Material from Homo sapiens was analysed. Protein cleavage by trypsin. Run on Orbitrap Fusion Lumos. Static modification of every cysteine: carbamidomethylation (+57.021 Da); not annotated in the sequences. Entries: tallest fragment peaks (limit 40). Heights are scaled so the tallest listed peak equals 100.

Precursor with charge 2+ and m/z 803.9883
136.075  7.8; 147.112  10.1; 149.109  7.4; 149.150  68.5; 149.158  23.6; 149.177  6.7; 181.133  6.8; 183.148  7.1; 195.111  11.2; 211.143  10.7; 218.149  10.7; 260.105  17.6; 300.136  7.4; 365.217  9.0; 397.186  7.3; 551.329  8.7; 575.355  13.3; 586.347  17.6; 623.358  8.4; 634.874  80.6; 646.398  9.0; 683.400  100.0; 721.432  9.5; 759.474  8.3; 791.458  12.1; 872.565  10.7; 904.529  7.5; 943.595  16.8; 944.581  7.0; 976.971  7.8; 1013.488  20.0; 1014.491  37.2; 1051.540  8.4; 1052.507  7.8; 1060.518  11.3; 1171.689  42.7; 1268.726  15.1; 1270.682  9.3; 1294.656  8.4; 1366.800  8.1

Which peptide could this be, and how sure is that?
1. KIPPPMAIIAPLFAK [confident]

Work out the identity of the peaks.
y1 = 147.112 | int. IP-28 = 183.148 | int. PP = 195.111 | int. IP = 211.143 | y2 = 218.149 | int. PMA = 300.136 | y3 = 365.217 | y5 = 575.355 | y11^2 = 586.347 | int. PPMAII = 623.358 | y12^2 = 634.874 | y13^2 = 683.400 | y7 = 759.474 | y8 = 872.565 | y9 = 943.595 | y11 = 1171.689